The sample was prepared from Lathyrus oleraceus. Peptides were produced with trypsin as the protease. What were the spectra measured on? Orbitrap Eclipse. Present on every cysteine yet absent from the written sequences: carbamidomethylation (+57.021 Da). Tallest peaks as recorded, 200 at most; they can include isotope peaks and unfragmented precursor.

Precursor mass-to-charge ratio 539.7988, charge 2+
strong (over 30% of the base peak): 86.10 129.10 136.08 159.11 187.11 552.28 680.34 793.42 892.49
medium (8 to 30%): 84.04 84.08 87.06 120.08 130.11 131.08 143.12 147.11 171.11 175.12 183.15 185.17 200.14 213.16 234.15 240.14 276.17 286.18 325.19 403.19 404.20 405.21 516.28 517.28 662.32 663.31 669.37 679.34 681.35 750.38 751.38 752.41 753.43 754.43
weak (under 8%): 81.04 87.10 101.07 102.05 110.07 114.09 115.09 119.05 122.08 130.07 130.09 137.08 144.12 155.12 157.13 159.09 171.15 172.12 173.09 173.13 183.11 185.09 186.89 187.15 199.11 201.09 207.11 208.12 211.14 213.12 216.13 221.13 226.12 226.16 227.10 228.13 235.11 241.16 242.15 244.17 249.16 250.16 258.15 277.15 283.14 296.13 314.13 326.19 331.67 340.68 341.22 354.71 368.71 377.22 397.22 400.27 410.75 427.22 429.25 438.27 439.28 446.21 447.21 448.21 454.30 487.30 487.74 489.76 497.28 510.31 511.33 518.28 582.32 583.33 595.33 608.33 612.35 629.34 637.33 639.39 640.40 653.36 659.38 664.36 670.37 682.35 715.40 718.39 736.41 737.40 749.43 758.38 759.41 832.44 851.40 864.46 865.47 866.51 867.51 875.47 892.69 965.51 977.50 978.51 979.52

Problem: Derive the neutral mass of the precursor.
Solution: 1077.583 Da, found by subtracting 1.00728 from the m/z and multiplying the difference by 2.

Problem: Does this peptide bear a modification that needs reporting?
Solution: None to report.

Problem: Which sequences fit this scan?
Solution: SVVLQFETR
Assignment confidence: firm, 99%

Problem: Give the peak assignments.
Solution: 84.04 imm(E-18) | 86.10 imm(L/I) | 87.10 imm(L/I) isotope | 101.07 imm(Q) | 102.05 imm(E) | 120.08 imm(F) | 159.11 a2 | 175.12 y1 | 185.17 int(VL-28) | 187.11 b2 | 213.16 int(VL) | 242.15 int(LQ) | 276.17 y2 | 286.18 b3 | 331.67 y5-18(2+) | 340.68 y5(2+) | 341.22 int(VLQ) | 397.22 y6(2+) | 552.28 y4 | 662.32 y5-18 | 663.31 y5-17 | 680.34 y5 | 681.35 y5 isotope | 682.35 y5 2nd isotope | 793.42 y6 | 875.47 y7-17 | 892.49 y7

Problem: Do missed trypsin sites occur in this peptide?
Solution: Zero missed sites.

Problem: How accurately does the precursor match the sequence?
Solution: The m/z should be 539.7982 in theory, so the error is +1.1 ppm.

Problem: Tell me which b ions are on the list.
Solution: b2 and b3.